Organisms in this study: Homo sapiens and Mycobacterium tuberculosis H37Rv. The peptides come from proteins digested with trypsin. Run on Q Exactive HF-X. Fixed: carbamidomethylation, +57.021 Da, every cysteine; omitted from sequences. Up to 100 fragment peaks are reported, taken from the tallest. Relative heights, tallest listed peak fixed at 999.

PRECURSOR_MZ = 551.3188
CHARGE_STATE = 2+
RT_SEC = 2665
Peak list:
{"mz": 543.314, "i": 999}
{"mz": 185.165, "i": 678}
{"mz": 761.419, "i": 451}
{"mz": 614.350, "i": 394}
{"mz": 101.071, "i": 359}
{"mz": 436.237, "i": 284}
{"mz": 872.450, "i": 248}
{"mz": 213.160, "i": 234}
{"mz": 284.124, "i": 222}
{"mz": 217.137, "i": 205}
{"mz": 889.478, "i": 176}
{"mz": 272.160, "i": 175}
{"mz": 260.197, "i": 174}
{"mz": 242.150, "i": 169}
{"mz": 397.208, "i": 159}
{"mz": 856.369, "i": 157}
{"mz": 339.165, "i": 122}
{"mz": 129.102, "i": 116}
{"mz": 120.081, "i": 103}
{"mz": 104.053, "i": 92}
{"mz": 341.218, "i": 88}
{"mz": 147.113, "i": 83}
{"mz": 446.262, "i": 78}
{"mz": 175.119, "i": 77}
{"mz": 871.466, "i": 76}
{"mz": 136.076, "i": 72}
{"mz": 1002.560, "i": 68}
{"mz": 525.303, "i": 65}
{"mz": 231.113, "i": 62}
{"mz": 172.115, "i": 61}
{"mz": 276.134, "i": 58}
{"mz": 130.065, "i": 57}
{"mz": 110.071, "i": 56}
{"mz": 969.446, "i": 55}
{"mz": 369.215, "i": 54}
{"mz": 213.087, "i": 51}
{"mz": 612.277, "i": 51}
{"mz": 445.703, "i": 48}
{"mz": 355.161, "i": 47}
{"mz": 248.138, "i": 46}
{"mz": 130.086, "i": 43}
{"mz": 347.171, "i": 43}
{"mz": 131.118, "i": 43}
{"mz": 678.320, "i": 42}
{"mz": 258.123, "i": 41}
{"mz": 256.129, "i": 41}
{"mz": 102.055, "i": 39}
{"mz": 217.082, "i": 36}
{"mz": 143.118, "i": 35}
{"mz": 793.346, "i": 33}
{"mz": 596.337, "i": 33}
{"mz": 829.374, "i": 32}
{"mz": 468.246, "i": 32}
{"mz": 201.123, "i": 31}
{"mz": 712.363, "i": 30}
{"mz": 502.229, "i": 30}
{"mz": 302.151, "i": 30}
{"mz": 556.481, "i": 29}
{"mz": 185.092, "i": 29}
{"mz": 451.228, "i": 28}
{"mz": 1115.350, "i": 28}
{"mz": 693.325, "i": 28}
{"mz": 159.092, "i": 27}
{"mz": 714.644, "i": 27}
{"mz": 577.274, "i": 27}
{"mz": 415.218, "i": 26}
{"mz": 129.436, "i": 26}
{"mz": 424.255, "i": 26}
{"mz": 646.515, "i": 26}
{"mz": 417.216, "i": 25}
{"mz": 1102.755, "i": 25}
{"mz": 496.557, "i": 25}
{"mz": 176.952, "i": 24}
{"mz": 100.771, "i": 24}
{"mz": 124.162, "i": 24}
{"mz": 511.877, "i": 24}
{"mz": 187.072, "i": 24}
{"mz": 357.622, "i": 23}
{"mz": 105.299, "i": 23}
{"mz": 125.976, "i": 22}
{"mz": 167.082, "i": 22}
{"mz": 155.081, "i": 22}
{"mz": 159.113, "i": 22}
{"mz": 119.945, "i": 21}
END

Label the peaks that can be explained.
imm Q (101.071) | imm E (102.055) | imm F (120.081) | y1-H2O (129.102) | y1-NH3 (130.086) | y1 (147.113) | internal PG (155.081) | a2 (185.165) | internal GE (187.072) | b2 (213.160) | internal LQ (242.150) | internal QF-CO (248.138) | y2 (260.197) | y5++ (272.160) | internal QF (276.134) | internal PGE (284.124) | b3 (341.218) | internal QFA (347.171) | internal APGE (355.161) | internal PGEL (397.208) | y8-H2O++ (436.237) | y4 (446.262) | y5-H2O (525.303) | y5 (543.314) | y6-H2O (596.337) | y6 (614.350) | y7 (761.419) | y8-H2O (871.466) | y8-NH3 (872.450) | y8 (889.478) | y9 (1002.560)

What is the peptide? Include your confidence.
VLQFAPGELK
How sure: confident, 99%

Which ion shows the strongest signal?
The peak at m/z 543.314 belongs to y5, i.e. the last 5 residues (PGELK), charge 1+.

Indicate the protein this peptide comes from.
Lipoprotein LpqN (lpqN, O53780, Mycobacterium tuberculosis), residues 137 to 146.

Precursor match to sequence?
Error in ppm: 0.0 (calculated m/z 551.3188).

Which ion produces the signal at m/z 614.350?
The signal at m/z 614.350 corresponds to y6, namely the last 6 residues (APGELK), charge 1+.